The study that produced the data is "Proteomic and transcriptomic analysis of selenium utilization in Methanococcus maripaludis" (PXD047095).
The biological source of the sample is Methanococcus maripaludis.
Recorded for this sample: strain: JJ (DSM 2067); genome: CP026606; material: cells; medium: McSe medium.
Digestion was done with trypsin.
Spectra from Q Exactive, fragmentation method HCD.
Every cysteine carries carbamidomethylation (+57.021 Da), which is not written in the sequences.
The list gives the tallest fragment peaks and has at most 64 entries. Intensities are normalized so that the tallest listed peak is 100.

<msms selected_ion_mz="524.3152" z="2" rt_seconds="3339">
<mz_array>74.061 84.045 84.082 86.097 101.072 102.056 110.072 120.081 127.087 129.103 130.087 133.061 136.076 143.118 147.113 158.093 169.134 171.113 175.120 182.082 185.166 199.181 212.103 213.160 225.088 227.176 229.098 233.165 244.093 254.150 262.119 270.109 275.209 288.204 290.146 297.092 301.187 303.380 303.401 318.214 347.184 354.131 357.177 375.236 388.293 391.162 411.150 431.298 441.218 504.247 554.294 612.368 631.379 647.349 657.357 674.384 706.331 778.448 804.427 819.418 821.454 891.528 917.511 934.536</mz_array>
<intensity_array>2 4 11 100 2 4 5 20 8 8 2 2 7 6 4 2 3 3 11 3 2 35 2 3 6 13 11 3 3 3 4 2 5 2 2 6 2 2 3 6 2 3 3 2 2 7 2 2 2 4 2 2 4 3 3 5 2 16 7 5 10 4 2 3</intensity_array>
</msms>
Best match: ILFNEIK[Carbamyl]K
Confidence: 90%
Modified residues: carbamylation on K7 | Chemical formula: C49H82N12O13 | Theoretical neutral mass: 1046.6124 Da | Error: +3.3 ppm | Bond coverage: 6 of 7 | Order not fixed by the main ion series: N4-E5
Matched peaks: y1 +K = 147.113; y2 +K[Carbamyl] = 318.214; y3 +I = 431.298; y5 +NE = 674.384; y6 +F = 821.454; y7 +L = 934.536; b2 +IL = 227.176; y1-H2O = 129.103; y1-NH3 = 130.087; y2-NH3 = 301.187; y5-NH3 = 657.357; y6-NH3 = 804.427; y7-NH3 = 917.511; a2 = 199.181; internal NE = 244.093; internal FN = 262.119; internal NEI = 357.177; internal FNE = 391.162; internal LFNE = 504.247; Imm-E-H2O = 84.045; Imm-K-NH3 = 84.082; Imm-L/I = 86.097; Imm-E = 102.056; Imm-F = 120.081